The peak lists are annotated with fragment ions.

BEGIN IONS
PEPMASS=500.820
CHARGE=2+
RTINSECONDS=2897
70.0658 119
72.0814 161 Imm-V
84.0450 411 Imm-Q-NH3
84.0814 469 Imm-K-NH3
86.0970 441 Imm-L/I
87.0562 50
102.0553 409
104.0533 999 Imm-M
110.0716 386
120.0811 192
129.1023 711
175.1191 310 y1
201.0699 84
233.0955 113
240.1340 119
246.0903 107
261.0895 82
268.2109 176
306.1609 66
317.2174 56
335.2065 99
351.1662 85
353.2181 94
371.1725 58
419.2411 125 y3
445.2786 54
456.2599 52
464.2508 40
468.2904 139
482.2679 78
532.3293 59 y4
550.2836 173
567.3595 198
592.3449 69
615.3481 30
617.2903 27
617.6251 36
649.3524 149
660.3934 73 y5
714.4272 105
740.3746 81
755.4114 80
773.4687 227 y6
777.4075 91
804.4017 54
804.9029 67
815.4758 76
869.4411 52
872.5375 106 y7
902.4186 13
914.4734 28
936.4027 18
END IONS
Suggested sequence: KVLQLMLR (prob. 0.99)
Mods: none; Molecular formula: C45H85N13O10S; Matched intensity: 42%; Protein: DNA replication licensing factor MCM5 (Mcm5, P49718); Position in protein: 710-717; Organism: Mus musculus; Residues the ladder does not order: M6-L7
Likely also present: EKLEMEMEAARHEHQVMLMR/5 at m/z 500.44, with y2 at 306.1609; y4 at 550.2836; y5 at 649.3524; y6 at 777.4075; y7 at 914.4734

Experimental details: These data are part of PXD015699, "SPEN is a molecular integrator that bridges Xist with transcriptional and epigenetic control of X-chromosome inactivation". Species: Mus musculus. Recorded for this sample: material: nuclear extract; extract: GFP-trap immunoprecipitate. Protein cleavage by trypsin. Mass spectrometer: Q Exactive HF-X. Fragmentation method: HCD.